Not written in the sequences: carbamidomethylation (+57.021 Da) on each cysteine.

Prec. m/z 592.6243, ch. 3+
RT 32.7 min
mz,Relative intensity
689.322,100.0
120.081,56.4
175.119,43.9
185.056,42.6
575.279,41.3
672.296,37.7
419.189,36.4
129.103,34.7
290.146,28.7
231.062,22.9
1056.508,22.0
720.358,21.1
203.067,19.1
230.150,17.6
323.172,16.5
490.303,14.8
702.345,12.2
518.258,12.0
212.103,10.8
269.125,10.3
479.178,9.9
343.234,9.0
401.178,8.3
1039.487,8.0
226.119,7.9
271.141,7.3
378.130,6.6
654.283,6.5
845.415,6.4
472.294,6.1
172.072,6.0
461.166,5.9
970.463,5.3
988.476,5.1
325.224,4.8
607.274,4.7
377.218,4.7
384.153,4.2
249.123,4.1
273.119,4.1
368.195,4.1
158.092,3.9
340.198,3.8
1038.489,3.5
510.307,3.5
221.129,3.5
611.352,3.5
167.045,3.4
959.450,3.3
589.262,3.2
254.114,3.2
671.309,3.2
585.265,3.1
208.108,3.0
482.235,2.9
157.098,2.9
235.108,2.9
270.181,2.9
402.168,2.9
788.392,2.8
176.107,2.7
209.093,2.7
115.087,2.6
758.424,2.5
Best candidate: DDFTKIPNGVNGVEDR (confidence 0.99)
Modifications: none | Molecular formula: C75H118N22O28 | Share of listed intensity explained: 84% | Precursor neutral mass: 1774.851 Da | Stretches of unproven order: none
Peak assignments: {"y1": 175.12, "y2": 290.15, "y3": 419.19, "y4": 518.26, "y5": 575.28, "y6": 689.32, "y7": 788.39, "y8": 845.42, "y9": 959.45, "y10": 1056.51, "b2": 231.06, "b3": 378.13, "b4": 479.18, "b5": 607.27, "b6": 720.36, "b9": 988.48, "y1-NH3": 158.09, "y2-NH3": 273.12, "y3-H2O": 401.18, "y6-H2O": 671.31, "y6-NH3": 672.30, "y10-H2O": 1038.49, "y10-NH3": 1039.49, "b4-H2O": 461.17, "b5-H2O": 589.26, "b6-H2O": 702.35, "b9-H2O": 970.46, "a2": 203.07, "internal GV-CO": 129.10, "internal GV": 157.10, "internal NG": 172.07, "internal PN": 212.10, "internal FT-CO": 221.13, "internal TK": 230.15, "internal FT": 249.12, "internal PNG": 269.13, "internal NGV": 271.14, "internal TKI-H2O": 325.22, "internal TKI": 343.23, "internal PNGV": 368.20, "internal FTK": 377.22, "internal PNGVN": 482.24, "internal FTKI": 490.30, "Imm-F": 120.08}

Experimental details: This one is from Homo sapiens. Cleavage enzyme: trypsin. The peptide ions were fragmented by HCD.